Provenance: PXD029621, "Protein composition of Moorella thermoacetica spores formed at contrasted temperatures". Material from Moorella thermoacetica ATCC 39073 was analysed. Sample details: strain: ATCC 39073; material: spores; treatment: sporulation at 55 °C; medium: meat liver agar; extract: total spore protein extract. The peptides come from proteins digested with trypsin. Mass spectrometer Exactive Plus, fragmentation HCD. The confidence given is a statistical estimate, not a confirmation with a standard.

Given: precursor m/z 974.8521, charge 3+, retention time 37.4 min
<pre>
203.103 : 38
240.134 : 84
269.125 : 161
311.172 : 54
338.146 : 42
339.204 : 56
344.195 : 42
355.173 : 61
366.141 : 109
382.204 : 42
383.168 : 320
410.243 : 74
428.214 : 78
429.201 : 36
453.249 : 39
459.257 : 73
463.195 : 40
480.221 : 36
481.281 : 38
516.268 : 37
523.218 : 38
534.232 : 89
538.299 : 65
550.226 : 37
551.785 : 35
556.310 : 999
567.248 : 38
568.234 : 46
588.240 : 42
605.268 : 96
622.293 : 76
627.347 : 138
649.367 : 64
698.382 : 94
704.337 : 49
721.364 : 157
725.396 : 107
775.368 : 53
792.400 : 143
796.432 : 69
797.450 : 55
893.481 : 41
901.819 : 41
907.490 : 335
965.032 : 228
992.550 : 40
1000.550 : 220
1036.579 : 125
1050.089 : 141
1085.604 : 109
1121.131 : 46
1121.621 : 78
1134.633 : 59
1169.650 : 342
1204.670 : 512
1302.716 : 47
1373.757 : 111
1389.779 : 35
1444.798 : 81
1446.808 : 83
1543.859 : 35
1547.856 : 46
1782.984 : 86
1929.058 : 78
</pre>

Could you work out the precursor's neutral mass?
That works out to 2921.534 Da: (m/z − 1.00728) × 3.

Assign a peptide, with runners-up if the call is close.
TTPGNNPAAVAPAAAATGGKPAPAAVAAPPTGGK
Assignment confidence: 99%
Runners-up: n/a

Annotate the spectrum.
b2	203.103
internal-PAA	240.134
internal-PGN	269.125
internal-APAA	311.172
internal-PAAV	339.204
y4-H2O	344.195
internal-PGNN	383.168
internal-PAAVA	410.243
y5	459.257
internal-PGNNP	480.221
internal-PAAVAA	481.281
y6-H2O	538.299
y6	556.310
b6-H2O	567.248
b6-NH3	568.234
y7	627.347
y8	698.382
y9	797.450
y32+++	907.490
y23++	965.032
y24++	1000.550
y12	1036.579
y25++	1050.089
y26++	1085.604
y27++	1121.131
y28++	1169.650
y14	1204.670
y16	1389.779
y17	1446.808
y18	1547.856
y23	1929.058